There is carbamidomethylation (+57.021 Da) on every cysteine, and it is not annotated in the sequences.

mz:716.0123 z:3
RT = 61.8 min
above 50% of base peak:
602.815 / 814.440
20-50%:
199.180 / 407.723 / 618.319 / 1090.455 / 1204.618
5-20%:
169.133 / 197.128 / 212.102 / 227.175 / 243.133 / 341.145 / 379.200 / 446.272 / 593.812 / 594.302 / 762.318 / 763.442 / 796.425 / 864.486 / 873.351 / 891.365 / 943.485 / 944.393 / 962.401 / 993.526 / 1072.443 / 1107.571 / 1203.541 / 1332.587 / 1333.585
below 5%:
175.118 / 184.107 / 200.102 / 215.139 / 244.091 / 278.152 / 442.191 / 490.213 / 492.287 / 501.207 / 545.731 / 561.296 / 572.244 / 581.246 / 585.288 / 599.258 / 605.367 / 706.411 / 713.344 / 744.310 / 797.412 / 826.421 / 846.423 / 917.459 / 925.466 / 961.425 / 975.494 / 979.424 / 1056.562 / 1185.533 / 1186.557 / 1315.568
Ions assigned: y1 +R at 175.118, y4 +ASL at 446.272, y5 +D at 561.296, y6 +G at 618.319, y8 +PV at 814.440, y8^2+ at 407.723, y9 +E at 943.485, y10 +L at 1056.562, b3 +EGG at 244.091, b6 +FAH at 599.258, b7 +Y at 762.318, b8 +E at 891.365, b9 +A at 962.401, b10 +Q at 1090.455, b10^2+ at 545.731, b11 +L at 1203.541, b12 +E at 1332.587, y8-18 at 796.425, y8-17 at 797.412, y9-18 at 925.466, b6-18 at 581.246, b7-18 at 744.310, b8-18 at 873.351, b9-18 at 944.393, b10-18 at 1072.443, b11-18 at 1185.533, b12-17 at 1315.568, PV-28 internal at 169.133, PV internal at 197.128, AQ internal at 200.102, LE-28 internal at 215.139, LE internal at 243.133, AHYE internal at 501.207, b12 isotope at 1333.585
Leading candidate: EGGFAHYEAQLEPVGDASLR
ID confidence: confident, 99%
Alternatives: none found
Modifications: none
Theoretical neutral mass: 2145.0127 Da
Precursor error: +1.1 ppm
Share of listed intensity explained: 55%
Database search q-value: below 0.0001
Residues whose order the peaks leave open: E1-G3, F4-H6, P13-V14, A17-L19
Probably mixed in: IIPNETGTLITMK/2 at m/z 715.90, with b2 at 227.175, y2 at 278.152, y3 at 379.200, y4 at 492.287, y5 at 605.367, y6 at 706.411, y7 at 763.442, y8 at 864.486, y9 at 993.526, y10 at 1107.571, y11 at 1204.618

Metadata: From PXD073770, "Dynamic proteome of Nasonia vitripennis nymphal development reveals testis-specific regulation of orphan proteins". Source organism: Nasonia vitripennis. Proteolysis was carried out with trypsin. Run on Q Exactive HF.